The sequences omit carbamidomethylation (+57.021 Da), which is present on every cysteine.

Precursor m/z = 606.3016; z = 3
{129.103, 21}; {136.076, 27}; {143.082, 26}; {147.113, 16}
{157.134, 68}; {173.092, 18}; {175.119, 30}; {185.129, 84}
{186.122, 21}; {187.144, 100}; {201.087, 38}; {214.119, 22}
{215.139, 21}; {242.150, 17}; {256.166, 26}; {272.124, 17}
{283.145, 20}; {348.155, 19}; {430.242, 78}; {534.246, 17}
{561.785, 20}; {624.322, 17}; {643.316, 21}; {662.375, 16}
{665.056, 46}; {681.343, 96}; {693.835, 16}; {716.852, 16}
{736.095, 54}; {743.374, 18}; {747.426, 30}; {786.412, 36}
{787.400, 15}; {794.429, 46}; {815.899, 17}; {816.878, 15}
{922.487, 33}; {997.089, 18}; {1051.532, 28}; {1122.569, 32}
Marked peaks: 175.119 (y1 +R), 430.242 (y4 +PSA), 624.322 (y6 +GH), 681.343 (y7 +G), 794.429 (y8 +L), 922.487 (y9 +Q), 1051.532 (y10 +E), 1122.569 (y11 +A), 561.785 (y11^2+), 643.316 (y12^2+ +Y), 716.852 (y13^2+ +F), 185.129 (b2 +IA), 256.166 (b3 +A), 157.134 (a2), 143.082 (internal-AA), 173.092 (internal-AE-28), 201.087 (internal-AE), 242.150 (internal-QL), 272.124 (internal-AAE), 348.155 (internal-AEF), 136.076 (imm Y)
Peptide candidates:
  IAAEFYAEQLGGHPSAR (0.99)
Mods: none
Calculated mass: 1815.8904 Da
Intensity explained: 59%
Protein match: DNA primase (dnaG, Q0RP59)
Taxon: Frankia alni
Neutral mass: 1815.883 Da
Order taken from the database: I1-A2, G12-H13, P14-A16

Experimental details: Source organism: Frankia alni ACN14a. Sample conditions: strain: ACN14a. Protease: trypsin. MS instrument: Q Exactive.